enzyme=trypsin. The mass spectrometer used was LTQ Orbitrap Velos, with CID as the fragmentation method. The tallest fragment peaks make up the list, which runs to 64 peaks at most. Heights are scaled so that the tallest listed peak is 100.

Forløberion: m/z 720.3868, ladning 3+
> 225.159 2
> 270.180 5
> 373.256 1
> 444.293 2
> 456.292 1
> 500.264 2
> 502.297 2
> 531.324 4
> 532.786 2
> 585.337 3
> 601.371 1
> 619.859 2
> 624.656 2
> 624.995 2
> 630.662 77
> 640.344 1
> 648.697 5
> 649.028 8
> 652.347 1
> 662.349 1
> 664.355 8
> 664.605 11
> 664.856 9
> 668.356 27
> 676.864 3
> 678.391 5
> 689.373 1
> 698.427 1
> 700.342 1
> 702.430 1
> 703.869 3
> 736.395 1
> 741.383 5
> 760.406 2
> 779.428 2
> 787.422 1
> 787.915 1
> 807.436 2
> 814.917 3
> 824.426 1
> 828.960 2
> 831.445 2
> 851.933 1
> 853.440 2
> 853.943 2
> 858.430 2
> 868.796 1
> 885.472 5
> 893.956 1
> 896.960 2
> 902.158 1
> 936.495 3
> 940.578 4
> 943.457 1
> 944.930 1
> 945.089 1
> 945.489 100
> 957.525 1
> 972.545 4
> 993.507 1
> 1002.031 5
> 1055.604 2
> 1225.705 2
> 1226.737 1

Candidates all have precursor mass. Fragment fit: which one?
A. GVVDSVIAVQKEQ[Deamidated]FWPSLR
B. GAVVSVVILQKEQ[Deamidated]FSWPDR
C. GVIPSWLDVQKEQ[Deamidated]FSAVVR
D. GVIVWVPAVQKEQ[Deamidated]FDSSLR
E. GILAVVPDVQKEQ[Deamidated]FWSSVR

GVIPSWLDVQKEQ[Deamidated]FSAVVR, labeled C.

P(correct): 0.99
Peak assignments:
945.489: y16(2+)
630.662: y16(3+)
668.356: b12-17(2+)
1002.031: y17(2+)
678.391: y6
270.180: b3
741.383: b13(2+)
531.324: y5
676.864: b12(2+)
703.869: y12(2+)
814.917: b14(2+)
853.943: y14(2+)+i
807.436: y7
760.406: y13(2+)
444.293: y4
896.960: y15(2+)
858.430: b15(2+)
853.440: y14(2+)
532.786: y9(2+)
993.507: y17-17(2+)
640.344: b6
893.956: b16(2+)
373.256: y3